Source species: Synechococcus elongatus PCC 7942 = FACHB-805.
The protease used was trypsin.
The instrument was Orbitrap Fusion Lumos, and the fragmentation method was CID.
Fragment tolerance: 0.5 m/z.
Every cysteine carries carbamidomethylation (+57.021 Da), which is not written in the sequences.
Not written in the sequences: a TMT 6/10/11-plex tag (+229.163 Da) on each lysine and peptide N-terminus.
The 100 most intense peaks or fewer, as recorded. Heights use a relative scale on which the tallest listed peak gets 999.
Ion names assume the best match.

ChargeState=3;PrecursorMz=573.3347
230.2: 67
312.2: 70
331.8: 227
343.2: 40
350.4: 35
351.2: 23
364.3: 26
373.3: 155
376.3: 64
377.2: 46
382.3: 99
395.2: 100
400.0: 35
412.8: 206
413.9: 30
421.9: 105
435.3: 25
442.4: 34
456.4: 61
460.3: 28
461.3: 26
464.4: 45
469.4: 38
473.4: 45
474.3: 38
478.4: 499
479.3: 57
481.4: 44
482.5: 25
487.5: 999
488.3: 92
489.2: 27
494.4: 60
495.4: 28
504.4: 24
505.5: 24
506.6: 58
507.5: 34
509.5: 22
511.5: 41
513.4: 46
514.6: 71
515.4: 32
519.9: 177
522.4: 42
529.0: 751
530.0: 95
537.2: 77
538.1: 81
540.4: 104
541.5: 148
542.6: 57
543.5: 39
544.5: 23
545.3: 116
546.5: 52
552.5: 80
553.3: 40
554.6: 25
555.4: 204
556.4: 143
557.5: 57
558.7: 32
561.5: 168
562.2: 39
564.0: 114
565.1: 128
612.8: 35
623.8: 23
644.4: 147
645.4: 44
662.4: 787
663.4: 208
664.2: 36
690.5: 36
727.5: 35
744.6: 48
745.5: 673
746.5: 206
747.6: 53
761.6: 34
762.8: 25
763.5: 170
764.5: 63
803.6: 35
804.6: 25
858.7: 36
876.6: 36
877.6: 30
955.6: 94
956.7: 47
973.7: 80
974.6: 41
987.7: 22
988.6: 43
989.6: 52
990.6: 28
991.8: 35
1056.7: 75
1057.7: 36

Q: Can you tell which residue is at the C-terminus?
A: R (arginine).

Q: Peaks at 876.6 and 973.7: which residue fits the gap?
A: Here the gap is 97.1, a match for proline (P) with its residue mass of 97.1.

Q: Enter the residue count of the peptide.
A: Number of residues: 14.

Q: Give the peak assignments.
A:
395.2: y3 +GYR
494.4: y4 +V
331.8: y6^2 +PA
763.5: y7 +T
382.3: y7^2
876.6: y8 +L
973.7: y9 +P
487.5: y9^2
538.1: y10^2 +T
343.2: b1 +L
456.4: b2 +L
513.4: b3 +G
644.4: b4 +M
745.5: b5 +T
421.9: b6^2 +P
478.4: b7^2 +L
529.0: b8^2 +T
727.5: b5-H2O
519.9: b8-H2O^2
373.3: y7-H2O^2 or b5^2
662.4: y6 or b11^2
955.6: b7 or y9-H2O
746.5: b5 iso1
764.5: y7 iso1
974.6: y9 iso1

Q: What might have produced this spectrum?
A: LLGMTPLTPAVGYR (almost certain)

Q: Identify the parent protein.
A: BioF2-like acetyltransferase domain-containing protein (Synpcc7942_1187, Q31P02), residues 103 to 116 (not unique: other genes encoding it, 2).

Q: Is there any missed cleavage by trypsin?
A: None present.

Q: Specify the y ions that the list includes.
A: y3, y4, y6, y7, y8, y9 and y10.